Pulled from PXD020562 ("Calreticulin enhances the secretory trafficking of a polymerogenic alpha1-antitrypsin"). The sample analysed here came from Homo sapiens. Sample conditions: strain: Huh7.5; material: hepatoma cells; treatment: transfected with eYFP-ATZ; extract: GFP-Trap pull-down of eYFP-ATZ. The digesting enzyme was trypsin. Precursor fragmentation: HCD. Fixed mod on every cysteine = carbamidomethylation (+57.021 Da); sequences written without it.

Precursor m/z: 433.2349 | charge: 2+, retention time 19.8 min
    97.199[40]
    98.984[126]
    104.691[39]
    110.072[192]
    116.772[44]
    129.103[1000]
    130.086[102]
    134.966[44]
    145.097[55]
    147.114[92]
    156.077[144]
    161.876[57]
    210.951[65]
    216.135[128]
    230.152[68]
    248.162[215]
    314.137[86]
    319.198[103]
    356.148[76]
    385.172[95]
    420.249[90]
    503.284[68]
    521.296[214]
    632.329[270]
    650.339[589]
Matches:
1. SKETTATK: 99%
Theoretical neutral mass: 864.4553 Da
Explained intensity: 73%
From protein: Mitochondrial import receptor subunit TOM34 (TOMM34, Q15785)
Protein positions: 174-181
Residues the ladder does not order: S1-K2
Fragment ions:
y(1)-H2O	129.103
y(1)-NH3	130.086
y(1)	147.114
b(2)	216.135
y(2)-H2O	230.152
y(2)	248.162
y(3)	319.198
y(4)	420.249
y(5)-H2O	503.284
y(5)	521.296
y(6)-H2O	632.329
y(6)	650.339